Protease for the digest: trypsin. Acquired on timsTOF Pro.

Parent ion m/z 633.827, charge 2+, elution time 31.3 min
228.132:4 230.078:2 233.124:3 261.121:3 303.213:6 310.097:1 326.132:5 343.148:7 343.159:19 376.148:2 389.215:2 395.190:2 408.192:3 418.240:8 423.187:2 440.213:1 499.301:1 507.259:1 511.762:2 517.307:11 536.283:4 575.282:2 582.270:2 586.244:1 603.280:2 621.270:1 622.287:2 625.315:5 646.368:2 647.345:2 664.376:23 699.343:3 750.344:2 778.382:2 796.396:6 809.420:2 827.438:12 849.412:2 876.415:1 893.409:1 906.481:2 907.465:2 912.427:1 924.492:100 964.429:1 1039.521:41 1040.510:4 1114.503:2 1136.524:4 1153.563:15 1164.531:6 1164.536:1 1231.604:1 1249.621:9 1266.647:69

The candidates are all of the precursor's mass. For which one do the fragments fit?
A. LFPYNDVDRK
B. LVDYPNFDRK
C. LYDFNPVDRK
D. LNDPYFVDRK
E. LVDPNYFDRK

D - LNDPYFVDRK. Count of matched b and y ions: 7 for A, 5 for B, 7 for C, 14 for D and 5 for E.

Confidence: very high
Annotation: 228.132: b2 | 230.078: int(ND) | 261.121: int(PY) | 303.213: y2 | 326.132: b3-NH3 | 343.159: b3 | 376.148: int(DPY) | 408.192: int(PYF) | 418.240: y3 | 423.187: b4-NH3 | 440.213: b4 | 499.301: y4-H2O | 507.259: int(PYFV) | 517.307: y4 | 575.282: a5 | 586.244: b5-NH3 | 603.280: b5 | 622.287: int(PYFVD) | 625.315: parent-NH3++ | 646.368: y5-H2O | 647.345: y5-NH3 | 664.376: y5 | 750.344: b6 | 778.382: int(PYFVDR) | 827.438: y6 | 849.412: b7 | 906.481: y7-H2O | 907.465: y7-NH3 | 924.492: y7 | 1039.521: y8 | 1153.563: y9 | 1266.647: parent